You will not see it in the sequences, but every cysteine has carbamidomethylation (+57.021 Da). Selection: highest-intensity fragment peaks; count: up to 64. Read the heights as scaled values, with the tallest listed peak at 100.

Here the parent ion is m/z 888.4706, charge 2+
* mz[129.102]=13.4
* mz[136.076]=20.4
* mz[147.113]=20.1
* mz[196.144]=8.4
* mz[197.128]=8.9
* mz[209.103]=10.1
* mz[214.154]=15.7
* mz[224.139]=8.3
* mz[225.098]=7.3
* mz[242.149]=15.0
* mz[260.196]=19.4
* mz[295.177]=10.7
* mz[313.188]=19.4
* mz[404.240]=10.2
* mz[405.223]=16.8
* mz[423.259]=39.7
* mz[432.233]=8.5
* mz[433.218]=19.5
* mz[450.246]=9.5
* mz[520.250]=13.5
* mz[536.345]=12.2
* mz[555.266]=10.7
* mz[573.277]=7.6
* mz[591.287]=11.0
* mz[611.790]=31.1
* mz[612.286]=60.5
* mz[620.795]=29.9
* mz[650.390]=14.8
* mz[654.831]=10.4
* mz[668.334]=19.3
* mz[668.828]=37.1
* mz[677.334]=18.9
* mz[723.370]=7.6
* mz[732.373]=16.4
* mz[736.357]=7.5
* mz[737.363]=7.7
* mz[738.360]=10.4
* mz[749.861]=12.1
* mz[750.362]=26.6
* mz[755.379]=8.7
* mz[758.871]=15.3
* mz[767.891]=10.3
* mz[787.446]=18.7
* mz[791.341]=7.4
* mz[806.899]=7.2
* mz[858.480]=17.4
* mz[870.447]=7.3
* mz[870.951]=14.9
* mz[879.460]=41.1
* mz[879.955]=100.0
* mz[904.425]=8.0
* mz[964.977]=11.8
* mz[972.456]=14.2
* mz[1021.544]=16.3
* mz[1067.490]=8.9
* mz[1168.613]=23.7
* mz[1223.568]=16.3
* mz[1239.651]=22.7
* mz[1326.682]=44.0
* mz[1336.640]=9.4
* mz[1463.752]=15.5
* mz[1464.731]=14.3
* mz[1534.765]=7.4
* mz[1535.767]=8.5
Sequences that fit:
* QLAHSAFYAHNIYLK: 90%
Intensity explained: 88%
Bonds covered: 13 of 14
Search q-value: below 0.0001
Residues the ladder does not order: Q1-L2
Assigned peaks: precursor-17^2 = 879.955, b(11)-17^2 = 612.286, y(11) = 1326.682, precursor-18^2 = 879.460, y(3) = 423.259, b(12)-17^2 = 668.828, b(11)-18^2 = 611.790, b(11)^2 = 620.795, b(13)-17^2 = 750.362, y(9) = 1168.613, y(10) = 1239.651, imm(Y) = 136.076, y(1) = 147.113, b(4)-17 = 433.218, y(2) = 260.196, b(3) = 313.188, b(12)-18^2 = 668.334, b(12)^2 = 677.334, y(6) = 787.446, y(7) = 858.480, y(12)^2 = 732.373, y(8) = 1021.544, b(11)-17 = 1223.568, a(2) = 214.154, y(12) = 1463.752, b(13)^2 = 758.871, b(2) = 242.149, y(5) = 650.390, b(9)-17 = 972.456, b(5)-17 = 520.250, y(1)-18 = 129.102, y(4) = 536.345, b(13)-18^2 = 749.861, b(6)-17 = 591.287, b(3)-18 = 295.177, b(10)-17^2 = 555.266, y(11)-18^2 = 654.831, b(7)-17 = 738.360, y(13)^2 = 767.891, int AH = 209.103, b(4) = 450.246, b(12)-17 = 1336.640, b(7) = 755.379, y(13) M+1 = 1535.767, b(4)-18 = 432.233, b(2)-18 = 224.139, b(7)-18 = 737.363, y(12)-18^2 = 723.370, y(13) = 1534.765, int HS = 225.098, b(14)-17^2 = 806.899

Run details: The sample was sourced from Nasonia vitripennis. Proteolytic enzyme: trypsin. Run on Q Exactive HF.